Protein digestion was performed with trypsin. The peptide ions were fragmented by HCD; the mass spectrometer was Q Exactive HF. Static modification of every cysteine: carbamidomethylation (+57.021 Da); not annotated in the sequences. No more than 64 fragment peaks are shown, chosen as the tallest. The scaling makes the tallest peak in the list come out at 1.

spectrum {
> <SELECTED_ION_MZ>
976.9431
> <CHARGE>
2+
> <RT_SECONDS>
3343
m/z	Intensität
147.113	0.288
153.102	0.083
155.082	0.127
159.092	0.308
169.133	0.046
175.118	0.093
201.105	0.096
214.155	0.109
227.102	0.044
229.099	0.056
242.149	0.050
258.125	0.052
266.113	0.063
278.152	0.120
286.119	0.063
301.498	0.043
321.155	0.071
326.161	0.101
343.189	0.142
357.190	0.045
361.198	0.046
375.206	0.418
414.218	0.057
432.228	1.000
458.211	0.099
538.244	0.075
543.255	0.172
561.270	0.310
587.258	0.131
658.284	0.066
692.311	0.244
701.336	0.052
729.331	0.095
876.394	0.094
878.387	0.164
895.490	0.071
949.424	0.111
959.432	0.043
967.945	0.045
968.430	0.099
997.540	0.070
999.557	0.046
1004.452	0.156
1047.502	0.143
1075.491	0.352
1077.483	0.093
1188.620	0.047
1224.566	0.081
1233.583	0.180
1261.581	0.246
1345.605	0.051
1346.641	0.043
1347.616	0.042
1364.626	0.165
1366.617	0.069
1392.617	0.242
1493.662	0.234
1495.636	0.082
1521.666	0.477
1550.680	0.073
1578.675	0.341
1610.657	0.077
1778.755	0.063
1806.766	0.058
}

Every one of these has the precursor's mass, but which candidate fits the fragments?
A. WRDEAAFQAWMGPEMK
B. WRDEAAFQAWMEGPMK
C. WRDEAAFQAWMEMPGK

B

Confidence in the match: confident
Identified fragments: {"y1": 147.113, "y2": 278.152, "y3": 375.206, "y4": 432.228, "y5": 561.270, "y6": 692.311, "y7": 878.387, "y8": 949.424, "y9": 1077.483, "y10": 1224.566, "y12": 1366.617, "b2": 343.189, "b3": 458.211, "b4": 587.258, "b5": 658.284, "b6": 729.331, "b7": 876.394, "b8": 1004.452, "b9": 1075.491, "b9(2+)": 538.244, "b10": 1261.581, "b11": 1392.617, "b12": 1521.666, "b13": 1578.675, "b15": 1806.766, "y4-H2O": 414.218, "y5-H2O": 543.255, "b2-NH3": 326.161, "a6": 701.336, "a9": 1047.502, "a10": 1233.583, "a11": 1364.626, "a12": 1493.662, "a13": 1550.680, "prec-H2O(2+)": 967.945, "prec-NH3(2+)": 968.430, "internal GP": 155.082, "internal PM-CO": 201.105, "internal PM": 229.099, "internal AW": 258.125, "internal GPM": 286.119, "Imm-W": 159.092}